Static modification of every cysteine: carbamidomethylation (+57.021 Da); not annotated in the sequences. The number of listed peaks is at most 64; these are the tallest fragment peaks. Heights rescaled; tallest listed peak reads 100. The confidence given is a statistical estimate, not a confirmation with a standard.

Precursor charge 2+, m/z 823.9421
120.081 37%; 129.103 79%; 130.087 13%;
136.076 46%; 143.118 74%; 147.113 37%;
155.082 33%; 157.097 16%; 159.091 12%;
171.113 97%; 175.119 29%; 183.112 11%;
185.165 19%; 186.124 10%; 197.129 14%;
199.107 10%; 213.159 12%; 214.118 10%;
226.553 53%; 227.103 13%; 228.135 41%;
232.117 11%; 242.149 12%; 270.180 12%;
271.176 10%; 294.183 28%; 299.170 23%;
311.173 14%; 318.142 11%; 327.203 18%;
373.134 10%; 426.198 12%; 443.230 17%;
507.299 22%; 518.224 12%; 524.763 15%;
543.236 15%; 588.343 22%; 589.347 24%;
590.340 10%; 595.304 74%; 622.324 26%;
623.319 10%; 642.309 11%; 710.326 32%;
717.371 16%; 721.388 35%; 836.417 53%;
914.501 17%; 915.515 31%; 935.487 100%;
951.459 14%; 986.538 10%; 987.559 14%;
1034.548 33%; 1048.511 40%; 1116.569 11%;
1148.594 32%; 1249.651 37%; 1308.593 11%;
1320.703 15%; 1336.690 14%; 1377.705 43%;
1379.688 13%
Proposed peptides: {"AVVGATNVVDVDNVFK": "99%"}
Calculated monoisotopic mass: 1645.8675 Da
Explained intensity: 53%
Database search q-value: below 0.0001
Neutral mass: 1645.870 Da
Peptide ends: one end was not made by the enzyme
Order taken from the database: A1-V2, N13-V14
Peaks accounted for: 120.081 is imm F, 129.103 is y1-H2O, 130.087 is y1-NH3, 143.118 is a2, 147.113 is y1, 157.097 is int VG, 171.113 is b2, 186.124 is int NV-CO, 214.118 is int NV, 228.135 is int VGA, 270.180 is b3, 294.183 is y2, 327.203 is b4, 507.299 is y4, 622.324 is y5, 721.388 is y6, 836.417 is y7, 935.487 is y8, 1034.548 is y9, 1148.594 is y10, 1249.651 is y11, 1320.703 is y12, 1336.690 is b14-NH3, 1377.705 is y13

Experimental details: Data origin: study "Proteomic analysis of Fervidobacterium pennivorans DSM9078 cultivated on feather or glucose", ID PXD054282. This sample is of Fervidobacterium pennivorans DSM 9078 origin. Conditions of this sample: strain: DSM 9078; genome: CP003260. Digested with trypsin. These spectra were measured on Orbitrap Exploris 480.